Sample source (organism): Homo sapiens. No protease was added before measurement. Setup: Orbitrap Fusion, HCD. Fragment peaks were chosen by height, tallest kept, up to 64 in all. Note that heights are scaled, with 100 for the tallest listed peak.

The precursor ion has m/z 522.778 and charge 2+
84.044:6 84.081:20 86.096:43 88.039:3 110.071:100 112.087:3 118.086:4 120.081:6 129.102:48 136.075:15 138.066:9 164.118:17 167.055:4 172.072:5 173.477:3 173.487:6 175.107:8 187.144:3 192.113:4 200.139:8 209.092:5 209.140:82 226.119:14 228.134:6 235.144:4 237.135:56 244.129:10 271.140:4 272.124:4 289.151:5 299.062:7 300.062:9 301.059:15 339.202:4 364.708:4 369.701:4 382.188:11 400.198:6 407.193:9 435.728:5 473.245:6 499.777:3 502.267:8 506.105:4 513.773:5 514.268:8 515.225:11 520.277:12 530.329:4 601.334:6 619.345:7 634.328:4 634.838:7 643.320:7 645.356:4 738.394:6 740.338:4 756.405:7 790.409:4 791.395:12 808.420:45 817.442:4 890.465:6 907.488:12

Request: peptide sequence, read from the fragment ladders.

The neutral mass of the precursor (m/z 522.778, 2+) is 1043.541 Da.

y series from the C-terminal end, starting value H2O + H+ (19.018):
y1 118.086: +99.068 = V
y2 175.107: +57.021 = G
y3 289.151: +114.044 = N
y5 530.329: +241.178 = a gap that may be K + L/I (this step gives no order)
y6 645.356: +115.027 = D
y7 808.420: +163.064 = Y
y8 907.488: +99.068 = V
Delta mass, final y ion to intact peptide (MH+): 137.06 = H

b series, reading in from the N-terminus, initial value a proton (1.007):
b2 237.135: +236.128 = a gap that may be H + V (this step gives no order)
b3 400.198: +163.063 = Y
b4 515.225: +115.027 = D
b5 643.320: +128.095 = K
b6 756.405: +113.085 = L/I
MH+ minus water minus the last b ion: 270.13 = a gap that may be N + R (this step gives no order)

The match is the peptide HVYDKINGV. Its calculated mass is 1043.540 Da. The mass differences alone cannot distinguish L from I.

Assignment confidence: confident
Fragment assignments:
ion	m/z
imm K-NH3	84.081
imm L/I	86.096
imm D	88.039
imm H	110.071
y1	118.086
imm Y	136.075
int. NG	172.072
y2	175.107
int. IN-CO	200.139
a2	209.140
int. IN	228.134
b2	237.135
int. DK	244.129
y3-H2O	271.140
y3-NH3	272.124
y3	289.151
b6-H2O(2+)	369.701
b3-H2O	382.188
b3	400.198
int. YDK	407.193
b7(2+)	435.728
precursor-H2O(2+)	513.773
precursor-NH3(2+)	514.268
b4	515.225
int. YDKI	520.277
y5	530.329
b5	643.320
y6	645.356
b6-H2O	738.394
b6	756.405
y7-H2O	790.409
y7-NH3	791.395
y7	808.420
y8-NH3	890.465
y8	907.488